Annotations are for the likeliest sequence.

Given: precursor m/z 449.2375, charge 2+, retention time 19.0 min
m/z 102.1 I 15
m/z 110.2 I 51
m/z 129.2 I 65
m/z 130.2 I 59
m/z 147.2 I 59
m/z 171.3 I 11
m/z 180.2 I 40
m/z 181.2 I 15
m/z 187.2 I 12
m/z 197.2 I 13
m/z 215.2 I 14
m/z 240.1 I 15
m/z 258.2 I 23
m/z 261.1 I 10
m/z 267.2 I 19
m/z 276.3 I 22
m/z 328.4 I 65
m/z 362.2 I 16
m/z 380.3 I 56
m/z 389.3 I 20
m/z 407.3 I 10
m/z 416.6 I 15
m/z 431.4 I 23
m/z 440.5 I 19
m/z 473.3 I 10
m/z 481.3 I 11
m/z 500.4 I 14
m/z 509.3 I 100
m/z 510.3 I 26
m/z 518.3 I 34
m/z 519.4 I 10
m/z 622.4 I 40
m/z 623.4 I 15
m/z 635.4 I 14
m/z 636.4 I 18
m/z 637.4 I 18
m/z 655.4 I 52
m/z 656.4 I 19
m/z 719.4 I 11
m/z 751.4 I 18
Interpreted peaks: 147.2 (y1), 276.3 (y2), 389.3 (y3), 518.3 (y4), 655.4 (y5), 328.4 (y5²⁺), 380.3 (b3), 509.3 (b4), 622.4 (b5), 751.4 (b6), 129.2 (y1-H2O), 258.2 (y2-H2O), 500.4 (y4-H2O), 362.2 (b3-H2O), 102.1 (a1), 215.2 (a2), 481.3 (a4), 440.5 (precursor-H2O²⁺), 110.2 (imm(H)), 510.3 (b4 13C), 519.4 (y4 13C), 623.4 (b5 13C), 656.4 (y5 13C)
Likeliest peptide: [Formyl]-TIHELEK [65%] / other [35%]
Measured neutral mass: 896.460 Da

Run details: The specimen is from Homo sapiens. Experimental condition: material: skeletal muscle biopsy; clinical group: healthy (no neuromuscular disorder); extract: whole tissue protein lysate, tryptic digest. The protease used was trypsin. Tandem mass spectra were obtained on Orbitrap Fusion Lumos by means of HCD fragmentation. MS2 resolution: low (0.5 m/z tolerance).